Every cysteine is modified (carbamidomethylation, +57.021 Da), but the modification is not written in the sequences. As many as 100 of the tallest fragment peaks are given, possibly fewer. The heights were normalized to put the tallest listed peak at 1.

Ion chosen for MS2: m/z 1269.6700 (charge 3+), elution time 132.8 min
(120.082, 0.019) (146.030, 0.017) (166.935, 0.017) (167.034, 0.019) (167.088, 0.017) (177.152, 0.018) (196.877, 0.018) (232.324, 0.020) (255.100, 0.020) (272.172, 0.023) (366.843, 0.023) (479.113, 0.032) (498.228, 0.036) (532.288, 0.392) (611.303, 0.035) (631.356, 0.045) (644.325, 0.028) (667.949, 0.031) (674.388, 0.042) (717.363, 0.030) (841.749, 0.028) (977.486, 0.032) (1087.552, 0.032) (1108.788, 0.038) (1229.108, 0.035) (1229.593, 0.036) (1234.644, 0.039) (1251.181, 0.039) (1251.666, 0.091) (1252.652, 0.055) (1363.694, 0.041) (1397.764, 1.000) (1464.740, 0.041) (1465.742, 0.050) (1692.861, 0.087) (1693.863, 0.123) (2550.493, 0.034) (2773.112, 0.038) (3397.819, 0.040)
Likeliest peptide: [+42.0106]-ISQIVSSITASLRFDGALNVDLTEFQTNLVPYPR
How sure: 60%
Precursor neutral mass: 3805.988 Da
What each peak is:
120.082	imm F
272.172	y2+
532.288	y4+
631.356	y5+
1234.644	y10+
1363.694	y11+
1464.740	y12+
1465.742	y12+ 13C
1692.861	y14+
1693.863	y14+ 13C

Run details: The sample was obtained from Homo sapiens. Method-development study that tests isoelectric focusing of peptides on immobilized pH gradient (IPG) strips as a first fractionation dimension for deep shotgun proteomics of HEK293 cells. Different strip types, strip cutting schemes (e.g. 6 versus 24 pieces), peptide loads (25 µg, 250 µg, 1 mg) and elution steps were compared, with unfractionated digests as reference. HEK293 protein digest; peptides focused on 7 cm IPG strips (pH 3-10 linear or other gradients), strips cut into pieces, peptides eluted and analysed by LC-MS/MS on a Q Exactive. Ion dissociation was performed by HCD.